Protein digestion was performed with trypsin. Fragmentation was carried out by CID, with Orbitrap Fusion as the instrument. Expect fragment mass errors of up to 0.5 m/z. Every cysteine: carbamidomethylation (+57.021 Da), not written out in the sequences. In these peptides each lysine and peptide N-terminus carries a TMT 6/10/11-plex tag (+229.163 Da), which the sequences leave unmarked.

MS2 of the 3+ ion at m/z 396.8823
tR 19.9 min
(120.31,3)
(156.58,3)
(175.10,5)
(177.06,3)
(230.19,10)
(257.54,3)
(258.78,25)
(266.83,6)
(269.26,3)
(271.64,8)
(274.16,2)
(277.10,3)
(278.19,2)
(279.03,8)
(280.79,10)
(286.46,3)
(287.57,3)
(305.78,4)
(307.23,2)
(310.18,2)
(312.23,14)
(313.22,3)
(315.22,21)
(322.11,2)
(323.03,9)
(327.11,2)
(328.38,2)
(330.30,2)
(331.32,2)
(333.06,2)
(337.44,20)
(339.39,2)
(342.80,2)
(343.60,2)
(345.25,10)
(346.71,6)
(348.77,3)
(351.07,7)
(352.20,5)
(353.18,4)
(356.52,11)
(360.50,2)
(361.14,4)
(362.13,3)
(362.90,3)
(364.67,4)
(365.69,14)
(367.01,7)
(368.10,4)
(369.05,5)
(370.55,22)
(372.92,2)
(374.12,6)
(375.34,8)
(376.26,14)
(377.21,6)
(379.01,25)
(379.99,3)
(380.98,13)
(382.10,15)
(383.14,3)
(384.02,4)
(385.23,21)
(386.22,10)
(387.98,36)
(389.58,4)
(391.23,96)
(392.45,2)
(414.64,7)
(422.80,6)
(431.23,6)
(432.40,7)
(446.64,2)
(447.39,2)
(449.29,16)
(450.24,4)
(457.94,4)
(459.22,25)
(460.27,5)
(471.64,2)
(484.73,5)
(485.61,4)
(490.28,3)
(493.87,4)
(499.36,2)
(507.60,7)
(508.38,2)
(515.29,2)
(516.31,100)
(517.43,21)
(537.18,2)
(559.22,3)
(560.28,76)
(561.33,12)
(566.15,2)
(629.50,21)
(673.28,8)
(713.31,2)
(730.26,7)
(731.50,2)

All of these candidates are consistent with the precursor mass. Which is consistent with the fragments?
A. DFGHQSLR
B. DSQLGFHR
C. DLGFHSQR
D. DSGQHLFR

Answer: B
Tally of matched b and y ions: 7 for A, 17 for B, 9 for C and 10 for D.

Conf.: secure, 99%
Ions assigned:
  175.10 y1+
  230.19 y3++
  258.78 y4++
  280.79 b3++
  312.23 y2+
  315.22 y5++
  337.44 b4++
  345.25 b1+
  365.69 b5++
  391.23 precursor-H2O+++
  422.80 y7++
  459.22 y3+
  460.27 y3+ isotope
  516.31 y4+
  517.43 y4+ isotope
  560.28 b3+
  561.33 b3+ isotope
  629.50 y5+
  673.28 b4+